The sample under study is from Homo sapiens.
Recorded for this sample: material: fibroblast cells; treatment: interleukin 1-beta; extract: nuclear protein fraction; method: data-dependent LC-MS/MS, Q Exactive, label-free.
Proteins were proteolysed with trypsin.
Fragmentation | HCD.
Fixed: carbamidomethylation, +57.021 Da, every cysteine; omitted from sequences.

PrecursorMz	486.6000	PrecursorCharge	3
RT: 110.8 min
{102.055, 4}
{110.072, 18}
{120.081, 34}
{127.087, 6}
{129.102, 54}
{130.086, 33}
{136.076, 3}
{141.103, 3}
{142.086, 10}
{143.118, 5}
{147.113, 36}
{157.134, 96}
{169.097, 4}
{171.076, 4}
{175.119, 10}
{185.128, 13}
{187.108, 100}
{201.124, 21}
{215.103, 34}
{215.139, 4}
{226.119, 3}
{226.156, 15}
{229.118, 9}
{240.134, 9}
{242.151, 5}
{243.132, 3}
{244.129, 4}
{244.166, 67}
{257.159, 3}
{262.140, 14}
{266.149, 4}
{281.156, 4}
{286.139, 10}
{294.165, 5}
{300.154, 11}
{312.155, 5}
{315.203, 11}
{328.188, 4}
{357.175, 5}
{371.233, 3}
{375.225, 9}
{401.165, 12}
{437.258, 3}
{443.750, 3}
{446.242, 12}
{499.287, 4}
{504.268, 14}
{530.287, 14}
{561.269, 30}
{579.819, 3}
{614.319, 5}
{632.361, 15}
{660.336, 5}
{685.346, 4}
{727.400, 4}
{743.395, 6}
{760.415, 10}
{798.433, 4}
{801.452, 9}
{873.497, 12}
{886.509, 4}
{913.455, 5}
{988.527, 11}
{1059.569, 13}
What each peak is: 147.11: y1, 262.14: y2, 375.23: y3, 504.27: y4, 632.36: y5, 760.42: y6, 873.50: y7, 437.26: y7^2+, 988.53: y8, 1059.57: y9, 530.29: y9^2+, 579.82: y10^2+, 185.13: b2, 300.15: b3, 129.10: y1-18, 130.09: y1-17, 244.13: y2-18, 743.40: y6-17, 157.13: a2, 286.14: DVA internal, 328.19: LDV internal, 357.18: DLQ internal, 401.17: DVAD internal, 499.29: LQKE internal, 102.06: E immonium
Top candidate: ALDVADLQKELDK (prob. 99%)
Modified residues: none
Formula: C63H108N16O23
Theoretical neutral mass: 1456.7773 Da
Error: +0.6 ppm
Explained intensity: 45%
Backbone bonds with an ion: 11 of 12
Organism: Homo sapiens